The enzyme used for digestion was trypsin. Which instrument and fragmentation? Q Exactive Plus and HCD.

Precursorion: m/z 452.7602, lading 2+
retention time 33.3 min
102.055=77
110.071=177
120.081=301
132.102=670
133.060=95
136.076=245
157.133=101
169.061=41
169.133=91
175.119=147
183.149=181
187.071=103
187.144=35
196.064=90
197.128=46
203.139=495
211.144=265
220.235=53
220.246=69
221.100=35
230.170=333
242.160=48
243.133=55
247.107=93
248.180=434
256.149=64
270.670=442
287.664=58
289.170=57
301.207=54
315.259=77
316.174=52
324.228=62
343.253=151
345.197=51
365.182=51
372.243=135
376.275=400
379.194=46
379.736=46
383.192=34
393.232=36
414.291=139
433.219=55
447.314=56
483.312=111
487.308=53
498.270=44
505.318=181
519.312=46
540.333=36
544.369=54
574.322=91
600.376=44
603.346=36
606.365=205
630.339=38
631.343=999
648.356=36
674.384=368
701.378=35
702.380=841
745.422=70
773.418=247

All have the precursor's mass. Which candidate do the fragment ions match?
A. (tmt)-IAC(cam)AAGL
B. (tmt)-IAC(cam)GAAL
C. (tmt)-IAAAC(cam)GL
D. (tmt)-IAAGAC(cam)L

B, namely (tmt)-IAC(cam)GAAL.

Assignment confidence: high, 98%
Labelled peaks: 132.10 y1+, 203.14 y2+, 343.25 b1+, 414.29 b2+, 574.32 b3+, 631.34 b4+, 702.38 b5+, 773.42 b6+, 315.26 a1+, 603.35 a4+, 674.38 a5+, 745.42 a6+, 230.17 whole tag